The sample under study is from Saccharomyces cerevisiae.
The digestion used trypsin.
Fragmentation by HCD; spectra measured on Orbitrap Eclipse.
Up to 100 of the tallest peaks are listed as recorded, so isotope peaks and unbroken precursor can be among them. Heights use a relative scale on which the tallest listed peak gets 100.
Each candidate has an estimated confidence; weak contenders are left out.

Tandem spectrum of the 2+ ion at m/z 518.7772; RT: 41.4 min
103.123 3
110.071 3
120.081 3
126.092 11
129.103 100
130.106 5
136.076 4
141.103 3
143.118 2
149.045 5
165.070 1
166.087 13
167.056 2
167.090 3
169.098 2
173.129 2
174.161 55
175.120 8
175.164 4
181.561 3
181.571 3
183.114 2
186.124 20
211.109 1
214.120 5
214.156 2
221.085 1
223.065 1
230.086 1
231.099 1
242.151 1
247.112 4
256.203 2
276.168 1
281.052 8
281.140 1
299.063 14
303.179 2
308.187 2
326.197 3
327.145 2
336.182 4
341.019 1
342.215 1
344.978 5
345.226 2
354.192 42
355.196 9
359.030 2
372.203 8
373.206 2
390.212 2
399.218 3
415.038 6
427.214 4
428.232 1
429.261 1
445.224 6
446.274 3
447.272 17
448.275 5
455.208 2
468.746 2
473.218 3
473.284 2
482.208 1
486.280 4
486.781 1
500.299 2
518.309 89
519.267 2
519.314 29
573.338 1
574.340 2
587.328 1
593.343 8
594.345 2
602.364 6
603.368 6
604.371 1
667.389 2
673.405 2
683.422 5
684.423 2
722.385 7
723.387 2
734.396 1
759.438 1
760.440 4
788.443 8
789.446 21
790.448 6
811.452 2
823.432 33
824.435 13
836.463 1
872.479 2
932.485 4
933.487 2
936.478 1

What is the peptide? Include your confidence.
NVTEFSIAR
ID confidence: near certain, 99%

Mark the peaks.
imm(F) = 120.081 | y1 = 175.120 | a2 = 186.124 | b2 = 214.120 | y3-NH3 = 342.215 | y4 = 446.274 | y5 = 593.343 | y5 iso1 = 594.345 | y6 = 722.385 | y6 iso1 = 723.387 | y7 = 823.432 | y7 iso1 = 824.435